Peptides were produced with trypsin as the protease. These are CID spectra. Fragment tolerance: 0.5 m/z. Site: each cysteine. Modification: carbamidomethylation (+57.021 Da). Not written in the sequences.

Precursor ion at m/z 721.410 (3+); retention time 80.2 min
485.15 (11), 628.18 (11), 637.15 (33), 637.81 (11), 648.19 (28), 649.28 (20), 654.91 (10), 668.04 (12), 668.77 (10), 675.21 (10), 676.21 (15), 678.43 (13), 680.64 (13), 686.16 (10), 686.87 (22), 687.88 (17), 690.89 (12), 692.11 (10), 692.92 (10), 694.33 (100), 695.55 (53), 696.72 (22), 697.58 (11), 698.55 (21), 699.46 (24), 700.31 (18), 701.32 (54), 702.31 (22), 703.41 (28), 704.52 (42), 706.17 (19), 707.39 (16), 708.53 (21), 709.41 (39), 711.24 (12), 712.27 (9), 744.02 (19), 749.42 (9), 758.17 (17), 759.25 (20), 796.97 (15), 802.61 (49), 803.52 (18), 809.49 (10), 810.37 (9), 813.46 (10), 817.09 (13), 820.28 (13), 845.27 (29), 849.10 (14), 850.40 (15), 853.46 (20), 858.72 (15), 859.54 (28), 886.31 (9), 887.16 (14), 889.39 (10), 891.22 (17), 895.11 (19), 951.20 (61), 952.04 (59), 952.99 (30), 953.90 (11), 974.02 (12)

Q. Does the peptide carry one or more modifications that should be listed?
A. Nope.

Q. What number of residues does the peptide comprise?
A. Residue count: 18.

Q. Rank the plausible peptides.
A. {"FLNALSLNMIRQIYPQLK": "very strong, 99%"}

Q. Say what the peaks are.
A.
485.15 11 unknown
628.18 11 unknown
637.15 33 unknown
637.81 11 unknown
648.19 28 unknown
649.28 20 unknown
654.91 10 unknown
668.04 12 unknown
668.77 10 unknown
675.21 10 unknown
676.21 15 unknown
678.43 13 unknown
680.64 13 unknown
686.16 10 unknown
686.87 22 unknown
687.88 17 unknown
690.89 12 unknown
692.11 10 unknown
692.92 10 unknown
694.33 100 unknown
695.55 53 unknown
696.72 22 unknown
697.58 11 unknown
698.55 21 unknown
699.46 24 unknown
700.31 18 unknown
701.32 54 b12 2+
702.31 22 unknown
703.41 28 unknown
704.52 42 unknown
706.17 19 unknown
707.39 16 unknown
708.53 21 unknown
709.41 39 unknown
711.24 12 unknown
712.27 9 unknown
744.02 19 unknown
749.42 9 unknown
758.17 17 b13 2+
759.25 20 y12 2+ or b7
796.97 15 unknown
802.61 49 y13 2+
803.52 18 unknown
809.49 10 unknown
810.37 9 unknown
813.46 10 unknown
817.09 13 unknown
820.28 13 unknown
845.27 29 unknown
849.10 14 unknown
850.40 15 unknown
853.46 20 unknown
858.72 15 unknown
859.54 28 unknown
886.31 9 unknown
887.16 14 unknown
889.39 10 y7
891.22 17 unknown
895.11 19 unknown
951.20 61 unknown
952.04 59 unknown
952.99 30 unknown
953.90 11 unknown
974.02 12 unknown

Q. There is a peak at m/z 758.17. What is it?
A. What appears at m/z 758.17 is b13 2+, namely the first 13 residues (FLNALSLNMIRQI), charge 2+.

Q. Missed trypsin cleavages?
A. The missed-cleavage count is 1, with no cut after R11.